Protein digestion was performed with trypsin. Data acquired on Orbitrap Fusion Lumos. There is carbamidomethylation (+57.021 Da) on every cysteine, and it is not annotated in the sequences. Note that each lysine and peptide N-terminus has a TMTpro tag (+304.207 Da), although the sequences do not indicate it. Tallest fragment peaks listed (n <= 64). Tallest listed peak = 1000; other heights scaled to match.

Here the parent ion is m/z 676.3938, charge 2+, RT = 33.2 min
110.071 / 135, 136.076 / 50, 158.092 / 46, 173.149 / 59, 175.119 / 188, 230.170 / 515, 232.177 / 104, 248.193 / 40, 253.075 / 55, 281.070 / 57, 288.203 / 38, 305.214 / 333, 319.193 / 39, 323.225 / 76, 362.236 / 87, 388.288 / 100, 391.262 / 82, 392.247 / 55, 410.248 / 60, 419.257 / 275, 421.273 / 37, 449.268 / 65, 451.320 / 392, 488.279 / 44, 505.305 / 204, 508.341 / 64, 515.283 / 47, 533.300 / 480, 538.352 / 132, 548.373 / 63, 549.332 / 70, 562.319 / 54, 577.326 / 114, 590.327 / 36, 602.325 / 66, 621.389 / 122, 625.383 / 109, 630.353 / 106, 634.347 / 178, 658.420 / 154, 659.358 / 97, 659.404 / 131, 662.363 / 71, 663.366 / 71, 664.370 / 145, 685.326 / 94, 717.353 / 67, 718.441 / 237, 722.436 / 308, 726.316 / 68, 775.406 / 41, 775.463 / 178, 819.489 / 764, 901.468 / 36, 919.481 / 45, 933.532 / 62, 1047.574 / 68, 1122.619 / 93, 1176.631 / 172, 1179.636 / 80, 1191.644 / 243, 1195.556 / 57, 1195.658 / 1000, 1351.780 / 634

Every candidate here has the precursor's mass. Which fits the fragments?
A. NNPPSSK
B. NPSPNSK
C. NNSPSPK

Option: A; peptide: NNPPSSK.

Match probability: 99%
Fragment matches: intact tag 305.214, a1 391.262, y5²⁺ 410.248, b1 419.257, y1 451.320, a2 505.305, b2 533.300, y2 538.352, y3 625.383, b3 630.353, y4 722.436, y5 819.489, b6 901.468, y6 933.532, p 1351.780